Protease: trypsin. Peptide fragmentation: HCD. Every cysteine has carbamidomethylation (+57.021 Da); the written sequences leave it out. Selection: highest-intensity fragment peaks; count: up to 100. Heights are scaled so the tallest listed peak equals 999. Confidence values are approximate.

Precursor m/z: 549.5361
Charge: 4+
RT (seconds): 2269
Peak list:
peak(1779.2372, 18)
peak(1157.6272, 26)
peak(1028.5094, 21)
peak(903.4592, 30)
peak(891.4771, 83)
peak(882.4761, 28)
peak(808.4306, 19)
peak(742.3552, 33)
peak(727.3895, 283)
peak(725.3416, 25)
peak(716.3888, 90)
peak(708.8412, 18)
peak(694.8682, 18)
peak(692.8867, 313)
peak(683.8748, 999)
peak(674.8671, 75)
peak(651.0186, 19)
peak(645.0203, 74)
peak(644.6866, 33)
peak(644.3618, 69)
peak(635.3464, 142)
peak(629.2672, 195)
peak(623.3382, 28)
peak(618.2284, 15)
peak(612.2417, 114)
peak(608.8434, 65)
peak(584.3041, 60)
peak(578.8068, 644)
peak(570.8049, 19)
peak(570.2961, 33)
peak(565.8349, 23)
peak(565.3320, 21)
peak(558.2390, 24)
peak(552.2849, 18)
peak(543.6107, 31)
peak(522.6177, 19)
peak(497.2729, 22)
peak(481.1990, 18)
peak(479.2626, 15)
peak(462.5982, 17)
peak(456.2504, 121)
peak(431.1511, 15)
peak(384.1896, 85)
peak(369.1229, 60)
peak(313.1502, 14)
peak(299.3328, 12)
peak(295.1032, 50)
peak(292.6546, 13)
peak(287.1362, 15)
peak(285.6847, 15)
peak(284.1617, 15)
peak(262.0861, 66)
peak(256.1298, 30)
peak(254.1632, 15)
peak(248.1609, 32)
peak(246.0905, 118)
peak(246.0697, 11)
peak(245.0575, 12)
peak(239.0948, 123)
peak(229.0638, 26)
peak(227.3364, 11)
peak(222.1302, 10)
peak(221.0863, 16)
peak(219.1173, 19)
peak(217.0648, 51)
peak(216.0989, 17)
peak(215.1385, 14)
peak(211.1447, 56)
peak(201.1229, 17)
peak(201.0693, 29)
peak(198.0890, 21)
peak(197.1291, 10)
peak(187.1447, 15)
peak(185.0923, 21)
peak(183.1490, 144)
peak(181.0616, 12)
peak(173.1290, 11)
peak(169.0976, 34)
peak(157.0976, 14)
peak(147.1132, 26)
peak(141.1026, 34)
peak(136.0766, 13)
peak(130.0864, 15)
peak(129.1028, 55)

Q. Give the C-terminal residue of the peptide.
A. K, lysine.

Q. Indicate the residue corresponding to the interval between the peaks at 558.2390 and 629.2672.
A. Observed 71.0282, residue mass 71.0371, matched to alanine (A).

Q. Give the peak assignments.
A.
147.1132  y1 +K
248.1609  y2 +T
903.4592  y9
578.8068  y11++ +PR
683.8748  y13++ +PL
456.2504  y13+++
727.3895  y14++ +S
891.4771  y18++
246.0905  b2 +MN
558.2390  b6
629.2672  b7 +A
742.3552  b8 +L
129.1028  y1-H2O
130.0864  y1-NH3
570.2961  y11-NH3++
674.8671  y13-H2O++
882.4761  y18-H2O++
229.0638  b2-NH3
612.2417  b7-NH3
141.1026  int PA-CO
157.0976  int SP-CO
169.0976  int PA
173.1290  int LS-CO
183.1490  int PL-CO
185.0923  int SP
198.0890  int NT-H2O
201.1229  int LS
211.1447  int PL
216.0989  int NT
254.1632  int PR
256.1298  int PAS
287.1362  int TAN
313.1502  int PASG
384.1896  int PASGA
497.2729  int PASGAL

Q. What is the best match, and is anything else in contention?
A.
1. MNPASGALSPLPRPNGTANTTK (secure, 99%)

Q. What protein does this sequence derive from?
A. AMMECR1-like protein (AMMECR1L, Q6DCA0), residues 79 to 100.

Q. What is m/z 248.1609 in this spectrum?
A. m/z 248.1609 = y2; the last 2 residues (TK), charge 1+.